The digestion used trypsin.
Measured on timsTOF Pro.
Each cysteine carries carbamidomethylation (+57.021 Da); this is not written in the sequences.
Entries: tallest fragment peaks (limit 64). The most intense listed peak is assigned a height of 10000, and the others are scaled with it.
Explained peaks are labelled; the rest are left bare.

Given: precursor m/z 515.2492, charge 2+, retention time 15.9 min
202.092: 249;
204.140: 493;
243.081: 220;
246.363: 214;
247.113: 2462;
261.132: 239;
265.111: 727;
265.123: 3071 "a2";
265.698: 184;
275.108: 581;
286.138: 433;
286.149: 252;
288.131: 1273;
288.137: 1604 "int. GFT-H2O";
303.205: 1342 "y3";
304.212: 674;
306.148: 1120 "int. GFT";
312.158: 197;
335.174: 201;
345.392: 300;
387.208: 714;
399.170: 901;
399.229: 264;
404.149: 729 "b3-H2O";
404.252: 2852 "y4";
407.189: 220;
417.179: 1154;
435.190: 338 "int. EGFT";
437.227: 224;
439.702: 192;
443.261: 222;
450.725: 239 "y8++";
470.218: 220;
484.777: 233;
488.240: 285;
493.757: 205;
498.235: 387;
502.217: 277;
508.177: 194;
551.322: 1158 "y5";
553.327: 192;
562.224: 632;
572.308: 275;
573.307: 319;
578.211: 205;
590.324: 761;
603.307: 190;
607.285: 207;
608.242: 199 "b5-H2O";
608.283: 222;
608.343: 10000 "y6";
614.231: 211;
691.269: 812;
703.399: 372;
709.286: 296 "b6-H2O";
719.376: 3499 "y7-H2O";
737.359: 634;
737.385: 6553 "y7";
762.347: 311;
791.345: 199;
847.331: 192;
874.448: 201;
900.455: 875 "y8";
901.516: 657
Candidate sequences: {"EYEGFTVGK": "99%"}
PTMs: none; Chemical formula: C47H68N10O16; Neutral mass: 1028.484 Da